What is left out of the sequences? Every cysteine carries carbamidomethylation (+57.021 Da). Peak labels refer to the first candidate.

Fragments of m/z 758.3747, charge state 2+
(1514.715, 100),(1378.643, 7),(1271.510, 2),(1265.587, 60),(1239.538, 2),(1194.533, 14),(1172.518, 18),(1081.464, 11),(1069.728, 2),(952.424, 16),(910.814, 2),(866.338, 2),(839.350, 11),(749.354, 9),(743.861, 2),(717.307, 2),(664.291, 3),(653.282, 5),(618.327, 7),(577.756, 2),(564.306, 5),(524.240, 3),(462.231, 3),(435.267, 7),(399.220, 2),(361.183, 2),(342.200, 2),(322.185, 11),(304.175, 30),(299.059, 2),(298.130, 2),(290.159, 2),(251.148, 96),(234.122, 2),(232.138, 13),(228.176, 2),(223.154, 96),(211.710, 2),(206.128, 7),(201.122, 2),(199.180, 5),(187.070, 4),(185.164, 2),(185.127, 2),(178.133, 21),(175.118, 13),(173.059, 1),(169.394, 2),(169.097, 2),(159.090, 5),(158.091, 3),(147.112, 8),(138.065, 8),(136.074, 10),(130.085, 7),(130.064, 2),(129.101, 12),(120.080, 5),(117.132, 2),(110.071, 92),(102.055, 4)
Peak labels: 175.12 y1 +R | 361.18 y3 +GE | 524.24 y4 +Y | 653.28 y5 +E | 839.35 y7 +GE | 952.42 y8 +I | 1081.46 y9 +E | 1194.53 y10 +L | 1265.59 y11 +A | 1378.64 y12 +L | 251.15 b2 +HL | 322.19 b3 +A | 435.27 b4 +L | 564.31 b5 +E | 158.09 y1-NH3 | 304.18 b3-H2O | 223.15 a2 | 749.35 p-H2O++ | 185.13 int LA | 187.07 int GE | 102.06 immonium E | 110.07 immonium H | 136.07 immonium Y
Match: HLALEIGEEYGER
Estimated confidence: very high, 99%
Modifications: none
Theoretical neutral mass: 1514.7365 Da
Precursor mass error: -1.1 ppm
Intensity explained: 66%
Precursor neutral mass: 1514.735 Da
Residues the ladder does not order: G7-E8, G11-E12

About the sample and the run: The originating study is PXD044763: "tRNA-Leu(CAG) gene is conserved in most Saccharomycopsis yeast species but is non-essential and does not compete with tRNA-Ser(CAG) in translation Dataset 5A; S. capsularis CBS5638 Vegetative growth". Material from Saccharomycopsis capsularis was analysed. Sample details: strain: CBS5638; material: cells; time: 3 days (vegetative growth); medium: YPD agar. Digestion of the proteins employed trypsin. The instrument was Q Exactive. Where isotope peaks gave a fragment's charge, it was converted to its singly charged m/z.